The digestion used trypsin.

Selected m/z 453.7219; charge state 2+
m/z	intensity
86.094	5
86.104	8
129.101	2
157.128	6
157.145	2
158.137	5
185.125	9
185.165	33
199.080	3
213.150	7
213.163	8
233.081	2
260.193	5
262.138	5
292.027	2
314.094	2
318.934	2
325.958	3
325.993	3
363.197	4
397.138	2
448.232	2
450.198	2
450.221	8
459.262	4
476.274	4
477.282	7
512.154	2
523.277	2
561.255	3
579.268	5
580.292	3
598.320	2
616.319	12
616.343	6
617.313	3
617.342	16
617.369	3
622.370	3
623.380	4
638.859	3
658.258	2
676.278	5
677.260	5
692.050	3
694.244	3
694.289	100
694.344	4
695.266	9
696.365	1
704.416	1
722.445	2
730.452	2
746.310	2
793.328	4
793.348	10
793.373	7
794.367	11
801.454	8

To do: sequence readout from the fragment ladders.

Taking the precursor at m/z 453.7219 with its charge of 2+, we get a neutral mass of 905.429 Da.

y series | from C-terminus | start H2O + H+ (19.018):
y2 262.138: +243.120 = possibly D + K, or G + W, or R + S (order not shown)
y3 363.197: +101.059 = T
y4 450.221: +87.024 = S
y5 579.268: +129.047 = E
y6 694.289: +115.021 = D
y7 793.348: +99.059 = V
From the end of the y ladder to the whole peptide (MH+): 113.09 = L/I

These singly charged ions give only part of the sequence: LVDEST<gap 243.120>. Leu and Ile weigh the same, so both are written L.

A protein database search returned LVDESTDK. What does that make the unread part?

DK accounts for the 243.120 gap (calc. 243.122).
The peptide's calculated mass is 905.434 Da.

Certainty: 99%
Ions assigned: 86.094 = imm(L/I) | 129.101 = y1-18 | 185.165 = a2 | 213.163 = b2 | 262.138 = y2 | 363.197 = y3 | 450.221 = y4 | 561.255 = y5-18 | 579.268 = y5 | 676.278 = y6-18 | 677.260 = y6-17 | 694.289 = y6 | 793.348 = y7